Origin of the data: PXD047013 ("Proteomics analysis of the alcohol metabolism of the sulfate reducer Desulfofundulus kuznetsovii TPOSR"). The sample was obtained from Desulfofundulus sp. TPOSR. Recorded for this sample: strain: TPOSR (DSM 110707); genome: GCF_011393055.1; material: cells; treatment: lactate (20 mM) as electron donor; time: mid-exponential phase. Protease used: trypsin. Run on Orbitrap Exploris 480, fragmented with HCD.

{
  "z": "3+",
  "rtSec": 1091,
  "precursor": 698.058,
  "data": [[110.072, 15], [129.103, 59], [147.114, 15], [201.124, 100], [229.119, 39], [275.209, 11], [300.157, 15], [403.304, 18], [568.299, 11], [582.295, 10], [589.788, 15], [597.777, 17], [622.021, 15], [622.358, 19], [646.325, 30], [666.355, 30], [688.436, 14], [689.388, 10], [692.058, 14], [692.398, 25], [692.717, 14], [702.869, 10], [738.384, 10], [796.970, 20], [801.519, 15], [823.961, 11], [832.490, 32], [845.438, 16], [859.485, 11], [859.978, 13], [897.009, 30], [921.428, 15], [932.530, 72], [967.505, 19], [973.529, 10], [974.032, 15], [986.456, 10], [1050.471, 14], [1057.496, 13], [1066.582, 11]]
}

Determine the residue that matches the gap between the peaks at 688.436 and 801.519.
Delta = 113.083; match: leucine or isoleucine (L/I) (residue mass 113.084).

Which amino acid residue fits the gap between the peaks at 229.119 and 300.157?
The step is 71.038; alanine (A) has residue mass 71.037 and matches it.

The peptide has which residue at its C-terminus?
It is lysine (K).

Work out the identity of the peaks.
147.114 [y1] | 275.209 [y2] | 403.304 [y3] | 688.436 [y6] | 801.519 [y7] | 796.970 [y13++] | 832.490 [y14++] | 897.009 [y15++] | 932.530 [y16++] | 622.021 [y16+++] | 229.119 [b2] | 300.157 [b3] | 582.295 [b10++] | 646.325 [b11++] | 702.869 [b12++] | 738.384 [b13++] | 845.438 [b15++] | 973.529 [b17++] | 129.103 [y1-H2O] | 201.124 [a2] | 692.058 [precursor-H2O+++] | 110.072 [imm. H] | 622.358 [y16+++ iso1] | 692.398 [precursor-H2O+++ iso1] | 974.032 [b17++ iso1]

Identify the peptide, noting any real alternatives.
DIAEALERQHQIAVDKKK 99%